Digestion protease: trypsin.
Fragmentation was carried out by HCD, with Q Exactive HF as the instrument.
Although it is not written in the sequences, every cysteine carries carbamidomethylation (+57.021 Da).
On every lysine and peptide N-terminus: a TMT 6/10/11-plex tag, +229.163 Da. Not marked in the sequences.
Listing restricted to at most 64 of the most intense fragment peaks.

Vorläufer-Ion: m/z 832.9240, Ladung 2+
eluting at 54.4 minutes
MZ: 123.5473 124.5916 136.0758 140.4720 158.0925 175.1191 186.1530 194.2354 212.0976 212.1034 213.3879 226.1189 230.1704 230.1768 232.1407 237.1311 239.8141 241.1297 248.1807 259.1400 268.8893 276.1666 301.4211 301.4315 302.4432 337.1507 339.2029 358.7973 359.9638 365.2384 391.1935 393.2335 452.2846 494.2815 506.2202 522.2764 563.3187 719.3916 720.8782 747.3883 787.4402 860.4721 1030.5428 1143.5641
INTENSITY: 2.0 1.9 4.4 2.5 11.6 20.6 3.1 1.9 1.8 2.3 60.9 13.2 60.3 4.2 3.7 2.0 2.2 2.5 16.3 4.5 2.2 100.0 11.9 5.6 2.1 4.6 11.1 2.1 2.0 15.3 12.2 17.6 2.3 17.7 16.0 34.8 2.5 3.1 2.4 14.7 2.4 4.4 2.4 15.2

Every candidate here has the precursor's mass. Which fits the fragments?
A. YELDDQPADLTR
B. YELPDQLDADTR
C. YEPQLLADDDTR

C (YEPQLLADDDTR).

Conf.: 99%
Fragment ions: [(136.0758, "Imm-Y"), (158.0925, "y1-NH3"), (175.1191, "y1"), (226.1189, "int(PQ)"), (230.1704, "intact tag"), (259.1400, "y2-NH3"), (276.1666, "y2"), (339.2029, "int(PQL)"), (365.2384, "a1"), (391.1935, "y3"), (393.2335, "b1"), (452.2846, "int(PQLL)"), (494.2815, "a2"), (506.2202, "y4"), (522.2764, "b2"), (719.3916, "a4"), (747.3883, "b4"), (860.4721, "b5"), (1143.5641, "y10")]